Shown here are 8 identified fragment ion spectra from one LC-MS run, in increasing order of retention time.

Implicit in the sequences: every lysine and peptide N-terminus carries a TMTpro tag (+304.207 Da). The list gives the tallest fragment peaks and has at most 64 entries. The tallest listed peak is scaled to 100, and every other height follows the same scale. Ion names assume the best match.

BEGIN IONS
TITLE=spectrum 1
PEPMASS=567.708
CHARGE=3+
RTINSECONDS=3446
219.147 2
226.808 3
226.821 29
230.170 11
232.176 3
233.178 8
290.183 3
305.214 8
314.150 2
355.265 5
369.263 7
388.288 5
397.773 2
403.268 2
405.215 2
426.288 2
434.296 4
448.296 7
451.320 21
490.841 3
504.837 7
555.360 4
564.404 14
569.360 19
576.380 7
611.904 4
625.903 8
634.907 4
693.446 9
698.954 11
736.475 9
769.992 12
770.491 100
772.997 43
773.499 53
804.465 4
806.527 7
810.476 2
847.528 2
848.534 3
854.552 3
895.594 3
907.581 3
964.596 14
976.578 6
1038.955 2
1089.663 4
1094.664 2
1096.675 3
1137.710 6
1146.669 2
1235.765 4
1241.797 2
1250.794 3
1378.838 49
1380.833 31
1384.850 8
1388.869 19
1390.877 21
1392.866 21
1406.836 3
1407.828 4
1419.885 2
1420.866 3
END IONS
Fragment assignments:
305.214  cleaved tag
369.263  b1²⁺
397.773  b2²⁺
434.296  y1-NH3
448.296  b3²⁺
451.320  y1
504.837  b4²⁺
564.404  y2
569.360  b5²⁺
625.903  b6²⁺
693.446  y3
806.527  y4
895.594  b3
907.581  y5
964.596  y6
1137.710  b5
1250.794  b6
Proposed peptide: KGTLELK (near certain)
PTMs: only the fixed ones
Calculated mass: 1700.1018 Da
Bond coverage: 6 of 6
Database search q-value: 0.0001
Protein match: Elongation factor G 1 (fusA1, Q6MJ13)
Location: 252-258
Protein's organism: Bdellovibrio bacteriovorus
Order taken from the database: none

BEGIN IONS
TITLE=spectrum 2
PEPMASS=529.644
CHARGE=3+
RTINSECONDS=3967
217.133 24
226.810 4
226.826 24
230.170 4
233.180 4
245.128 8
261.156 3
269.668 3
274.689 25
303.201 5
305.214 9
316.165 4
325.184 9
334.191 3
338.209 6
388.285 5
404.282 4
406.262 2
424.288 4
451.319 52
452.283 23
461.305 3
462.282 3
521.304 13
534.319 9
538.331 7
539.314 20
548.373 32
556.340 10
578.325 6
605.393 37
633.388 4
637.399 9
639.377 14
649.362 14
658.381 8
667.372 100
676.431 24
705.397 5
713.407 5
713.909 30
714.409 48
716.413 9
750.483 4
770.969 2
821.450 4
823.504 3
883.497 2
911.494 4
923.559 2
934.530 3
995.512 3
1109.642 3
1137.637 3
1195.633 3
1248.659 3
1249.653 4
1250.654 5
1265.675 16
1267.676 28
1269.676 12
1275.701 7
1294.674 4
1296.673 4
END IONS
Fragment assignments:
217.133  internal PF-CO
245.128  internal PF
274.689  y2²⁺
303.201  y3²⁺
305.214  cleaved tag
316.165  internal PFA
424.288  a1
451.319  y1
452.283  b1
521.304  b2-H2O
539.314  b2
548.373  y2
605.393  y3
639.377  a3
649.362  b3-H2O
667.372  b3
676.431  y4
823.504  y5
883.497  a5
911.494  b5
Proposed peptide: FSQPFAGPK (near certain)
PTMs: only the fixed ones
Calculated mass: 1585.9114 Da
Bond coverage: 8 of 8
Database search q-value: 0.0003
Protein match: Uncharacterized protein (Bd2356, Q6MKN2)
Location: 229-237
Protein's organism: Bdellovibrio bacteriovorus
Order taken from the database: none

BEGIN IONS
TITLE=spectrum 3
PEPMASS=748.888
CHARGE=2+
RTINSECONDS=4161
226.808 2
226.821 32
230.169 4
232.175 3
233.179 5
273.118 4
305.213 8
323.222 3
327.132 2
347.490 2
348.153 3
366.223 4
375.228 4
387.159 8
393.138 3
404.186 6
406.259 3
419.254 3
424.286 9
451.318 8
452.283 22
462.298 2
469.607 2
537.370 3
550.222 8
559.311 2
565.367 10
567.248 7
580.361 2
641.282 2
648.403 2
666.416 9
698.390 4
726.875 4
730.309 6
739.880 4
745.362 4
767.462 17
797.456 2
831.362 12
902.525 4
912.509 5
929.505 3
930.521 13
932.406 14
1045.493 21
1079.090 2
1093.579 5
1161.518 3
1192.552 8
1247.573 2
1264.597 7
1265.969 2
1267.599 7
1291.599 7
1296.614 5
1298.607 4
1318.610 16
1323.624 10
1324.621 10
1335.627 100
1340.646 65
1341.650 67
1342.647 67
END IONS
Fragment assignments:
273.118  y2-NH3
305.213  cleaved tag
387.159  y4-NH3
393.138  internal YGGD
404.186  y4
424.286  a1
452.283  b1
537.370  a2
550.222  y5-NH3
565.367  b2
567.248  y5
648.403  b3-H2O
666.416  b3
730.309  y6
739.880  precursor-H2O²⁺
767.462  b4
831.362  y7
902.525  a5
912.509  b5-H2O
930.521  b5
932.406  y8
1045.493  y9
1093.579  b6
Proposed peptide: FLTTYYGGDR (near certain)
PTMs: only the fixed ones
Calculated mass: 1495.7632 Da
Bond coverage: 6 of 9
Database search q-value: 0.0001
Protein match: Putative glycosyltransferase (capM1, Q6MPX6)
Location: 160-169
Protein's organism: Bdellovibrio bacteriovorus
Order taken from the database: G7-R10

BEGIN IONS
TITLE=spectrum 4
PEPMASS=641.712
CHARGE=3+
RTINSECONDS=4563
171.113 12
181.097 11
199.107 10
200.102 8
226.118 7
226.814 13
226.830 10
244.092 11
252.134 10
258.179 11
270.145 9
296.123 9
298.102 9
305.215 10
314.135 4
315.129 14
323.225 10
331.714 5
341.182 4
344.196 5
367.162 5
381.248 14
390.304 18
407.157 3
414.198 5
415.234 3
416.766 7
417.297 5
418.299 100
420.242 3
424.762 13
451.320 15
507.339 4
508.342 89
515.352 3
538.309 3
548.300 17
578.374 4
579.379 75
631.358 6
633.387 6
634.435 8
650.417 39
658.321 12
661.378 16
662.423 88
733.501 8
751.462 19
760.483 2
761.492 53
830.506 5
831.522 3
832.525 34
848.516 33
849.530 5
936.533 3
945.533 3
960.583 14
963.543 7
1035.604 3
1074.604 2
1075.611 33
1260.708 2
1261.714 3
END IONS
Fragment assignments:
171.113  internal VA
181.097  internal PT-H2O
199.107  internal PT
200.102  internal AQ
244.092  internal QD
252.134  internal PTA-H2O
270.145  internal PTA
296.123  internal DPT-H2O
305.215  cleaved tag
314.135  internal DPT
315.129  internal AQD
341.182  internal PTAA
344.196  internal PFV
390.304  a1
414.198  internal VAQD
415.234  internal PFVA
418.299  b1
424.762  y6²⁺
451.320  y1
508.342  y2
515.352  b2
579.379  y3
631.358  y10²⁺
633.387  y4-NH3
650.417  y4
658.321  internal PFVAQD
662.423  b3
751.462  y5
761.492  b4
830.506  y6-H2O
832.525  b5
848.516  y6
945.533  y7-H2O
960.583  b6
963.543  y7
1075.611  b7
1261.714  y10
Proposed peptide: LPFVAQDPTAAGK (near certain)
PTMs: only the fixed ones
Calculated mass: 1922.1122 Da
Bond coverage: 12 of 12
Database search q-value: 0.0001
Protein match: Uncharacterized protein (Bd2744, Q6MJM8)
Location: 86-98
Protein's organism: Bdellovibrio bacteriovorus
Order taken from the database: none

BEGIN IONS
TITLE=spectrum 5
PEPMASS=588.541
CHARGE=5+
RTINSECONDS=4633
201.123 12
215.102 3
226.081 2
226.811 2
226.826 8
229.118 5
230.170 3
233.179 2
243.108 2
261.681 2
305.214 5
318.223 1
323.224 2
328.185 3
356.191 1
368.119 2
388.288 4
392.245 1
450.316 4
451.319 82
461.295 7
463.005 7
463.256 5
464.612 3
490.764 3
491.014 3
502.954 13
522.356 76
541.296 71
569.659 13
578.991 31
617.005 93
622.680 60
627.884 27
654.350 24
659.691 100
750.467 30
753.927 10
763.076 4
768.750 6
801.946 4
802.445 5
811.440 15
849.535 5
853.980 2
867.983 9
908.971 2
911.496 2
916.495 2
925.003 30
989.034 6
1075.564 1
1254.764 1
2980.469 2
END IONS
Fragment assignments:
201.123  internal DL-CO
215.102  internal VD
229.118  internal DL
243.108  internal NQ
261.681  y2²⁺
305.214  cleaved tag
318.223  y3²⁺
328.185  internal LVD
356.191  internal LNQ
368.119  internal HDD
392.245  b1
451.319  y1
461.295  b5²⁺
464.612  b9³⁺
502.954  b10³⁺
522.356  y2
541.296  b11³⁺
578.991  b12³⁺
617.005  b13³⁺
627.884  b8²⁺
659.691  b14³⁺
750.467  y4
753.927  b10²⁺
768.750  b17³⁺
811.440  b11²⁺
849.535  y5
867.983  b12²⁺
911.496  y13²⁺
916.495  b13-NH3²⁺
925.003  b13²⁺
989.034  b14²⁺
1254.764  b8
Proposed peptide: SFIIRPVHHDDLNQLVDLAK (near certain)
PTMs: only the fixed ones
Calculated mass: 2937.6686 Da
Bond coverage: 15 of 19
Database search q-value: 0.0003
Protein match: Arginine N-succinyltransferase (astA, Q6MRF7)
Location: 2-21
Protein's organism: Bdellovibrio bacteriovorus
Order taken from the database: F2-R5, P6-V7

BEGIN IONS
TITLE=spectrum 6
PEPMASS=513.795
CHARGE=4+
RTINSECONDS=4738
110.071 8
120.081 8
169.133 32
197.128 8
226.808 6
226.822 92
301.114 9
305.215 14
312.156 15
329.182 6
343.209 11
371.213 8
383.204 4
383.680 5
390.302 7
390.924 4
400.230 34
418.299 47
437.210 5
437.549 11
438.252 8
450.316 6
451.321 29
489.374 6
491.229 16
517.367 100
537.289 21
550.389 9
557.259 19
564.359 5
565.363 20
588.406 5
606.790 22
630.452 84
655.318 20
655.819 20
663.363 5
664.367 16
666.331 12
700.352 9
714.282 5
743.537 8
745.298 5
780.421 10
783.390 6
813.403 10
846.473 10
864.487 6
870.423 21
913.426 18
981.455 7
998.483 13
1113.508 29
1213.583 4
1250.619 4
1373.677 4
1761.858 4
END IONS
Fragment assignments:
110.071  immonium H
120.081  immonium F
169.133  internal PV-CO
197.128  internal PV
301.114  internal DQG
305.215  cleaved tag
312.156  internal PVD
343.209  y3
383.204  y4-NH3
390.302  a1
400.230  y4
418.299  b1
489.374  a2
491.229  y9-NH3²⁺
517.367  b2
537.289  y5
557.259  y10²⁺
606.790  y11²⁺
630.452  b3
655.318  y12²⁺
655.819  y12²⁺ 13C
666.331  y6
743.537  b4
813.403  y7
846.473  b13-H2O²⁺
870.423  y8
981.455  y9-NH3
998.483  y9
1113.508  y10
Proposed peptide: LVILPVDQGFEHGPAR (near certain)
PTMs: only the fixed ones
Calculated mass: 2051.1488 Da
Bond coverage: 13 of 15
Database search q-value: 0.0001
Protein match: fructose-bisphosphate aldolase (fba, Q6MKP8)
Location: 38-53
Protein's organism: Bdellovibrio bacteriovorus
Order taken from the database: P14-R16

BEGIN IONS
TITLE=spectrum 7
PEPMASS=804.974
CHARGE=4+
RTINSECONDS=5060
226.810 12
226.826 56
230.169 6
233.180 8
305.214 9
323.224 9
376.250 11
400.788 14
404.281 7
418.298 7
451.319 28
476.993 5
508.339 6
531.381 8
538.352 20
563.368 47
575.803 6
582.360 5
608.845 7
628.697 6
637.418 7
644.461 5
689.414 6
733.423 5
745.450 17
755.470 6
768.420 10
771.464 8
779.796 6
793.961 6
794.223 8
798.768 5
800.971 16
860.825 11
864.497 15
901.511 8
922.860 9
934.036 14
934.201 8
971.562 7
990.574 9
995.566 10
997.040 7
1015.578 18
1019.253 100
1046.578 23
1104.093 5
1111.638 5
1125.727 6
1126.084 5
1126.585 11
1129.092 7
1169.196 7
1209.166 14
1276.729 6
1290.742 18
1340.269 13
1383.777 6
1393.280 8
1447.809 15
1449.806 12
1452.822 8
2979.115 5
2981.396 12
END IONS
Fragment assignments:
305.214  cleaved tag
400.788  b4²⁺
418.298  b1
451.319  y1
531.381  b2
538.352  y2
563.368  b7²⁺
628.697  b14³⁺
637.418  y3
644.461  b3
745.450  y10²⁺
771.464  b11²⁺
779.796  b18³⁺
793.961  y11-H2O²⁺
860.825  b20³⁺
864.497  b13²⁺
922.860  b22³⁺
934.036  b14-NH3²⁺
990.574  b15-NH3²⁺
997.040  y15²⁺
1046.578  y16²⁺
1104.093  y17²⁺
1125.727  b7
1169.196  b18²⁺
1209.166  y19²⁺
1290.742  b20²⁺
1340.269  b21²⁺
1383.777  b22²⁺
Proposed peptide: LLIRPLDVTSEADRIQLVNEVSK (near certain)
PTMs: only the fixed ones
Calculated mass: 3215.8739 Da
Bond coverage: 14 of 22
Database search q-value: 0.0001
Protein match: Putative oxidoreductase (Bd0037, Q6MRN8)
Location: 67-89
Protein's organism: Bdellovibrio bacteriovorus
Order taken from the database: P5-L6, T9-E11, A12-D13, I15-V18, N19-E20

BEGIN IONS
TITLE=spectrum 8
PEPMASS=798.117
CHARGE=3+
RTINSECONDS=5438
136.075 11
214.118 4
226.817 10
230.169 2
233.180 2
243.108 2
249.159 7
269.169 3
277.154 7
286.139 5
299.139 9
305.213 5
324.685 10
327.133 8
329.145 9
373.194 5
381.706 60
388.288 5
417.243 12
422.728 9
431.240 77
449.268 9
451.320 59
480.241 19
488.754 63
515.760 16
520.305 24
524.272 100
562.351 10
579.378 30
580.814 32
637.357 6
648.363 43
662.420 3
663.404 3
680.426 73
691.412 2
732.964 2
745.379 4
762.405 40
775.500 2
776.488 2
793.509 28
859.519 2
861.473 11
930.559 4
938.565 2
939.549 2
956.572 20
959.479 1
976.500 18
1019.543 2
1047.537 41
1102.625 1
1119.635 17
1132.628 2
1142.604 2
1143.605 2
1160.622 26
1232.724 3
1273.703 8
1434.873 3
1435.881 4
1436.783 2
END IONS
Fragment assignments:
136.075  immonium Y
214.118  internal NV
243.108  internal QN
249.159  internal IY-CO
277.154  internal IY
286.139  internal VDA
299.139  internal YY-CO
305.213  cleaved tag
327.133  internal YY
329.145  internal NVD
449.268  b2
451.320  y1
520.305  b3
562.351  y2-NH3
579.378  y2
648.363  b4
662.420  y3-H2O
663.404  y3-NH3
680.426  y3
745.379  b5-NH3
762.405  b5
775.500  y4-H2O
776.488  y4-NH3
793.509  y4
861.473  b6
938.565  y5-H2O
939.549  y5-NH3
956.572  y5
959.479  b7-NH3
976.500  b7
1019.543  a8
1047.537  b8
1119.635  y6
1132.628  a9
1142.604  b9-H2O
1143.605  b9-NH3
1160.622  b9
1232.724  y7
1273.703  b10
Proposed peptide: GSAQNVDALIYYITQK (near certain)
PTMs: only the fixed ones
Calculated mass: 2391.3295 Da
Bond coverage: 14 of 15
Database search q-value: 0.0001
Protein match: Uncharacterized protein (Bd1601, Q6MMM5)
Location: 176-191
Protein's organism: Bdellovibrio bacteriovorus
Order taken from the database: G1-S2

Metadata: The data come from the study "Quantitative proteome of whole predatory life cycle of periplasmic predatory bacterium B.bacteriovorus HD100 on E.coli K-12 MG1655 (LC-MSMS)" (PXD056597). The sample was sourced from Bdellovibrio bacteriovorus HD100. Conditions of this sample: strain: HD100 and K-12 MG1655; material: cell pellet; genotype: wild type; medium: Ca/HEPES buffer. Digested with trypsin. MS used: Orbitrap Fusion Lumos.